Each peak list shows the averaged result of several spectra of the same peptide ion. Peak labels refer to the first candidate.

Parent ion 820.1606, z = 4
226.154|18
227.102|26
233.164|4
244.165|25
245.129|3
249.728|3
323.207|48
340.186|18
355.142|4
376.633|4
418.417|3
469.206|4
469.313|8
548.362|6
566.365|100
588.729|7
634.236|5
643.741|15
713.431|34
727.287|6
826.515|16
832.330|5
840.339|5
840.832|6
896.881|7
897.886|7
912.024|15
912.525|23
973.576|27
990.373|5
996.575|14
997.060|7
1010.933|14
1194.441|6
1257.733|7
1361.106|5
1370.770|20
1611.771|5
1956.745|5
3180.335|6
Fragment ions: 244.165 [y2] | 469.313 [y4] | 566.365 [y5] | 713.431 [y6] | 826.515 [y7] | 973.576 [y8] | 1370.770 [y13] | 912.024 [y17(2+)] | 990.373 [b8] | 897.886 [b16(2+)] | 226.154 [y2-H2O] | 832.330 [b15-H2O(2+)] | 227.102 [PE internal] | 245.129 [FP internal] | 323.207 [PPK internal] | 340.186 [PEL internal] | 355.142 [C(cam)PP internal] | 912.525 [y17(2+) 13C]
Ranking:
1. SC(cam)DKTHTC(cam)PPCPAPELLGGPSVFLFPPKPK: fairly confident, 90%
PTMs: carbamidomethylation on C2 and carbamidomethylation on C8; Explained intensity: 74%; Order taken from the database: S1-C8, P9-A13, P14-L16, G18-V22, P27-K28, P29-K30

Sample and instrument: Spectra were acquired by HCD fragmentation.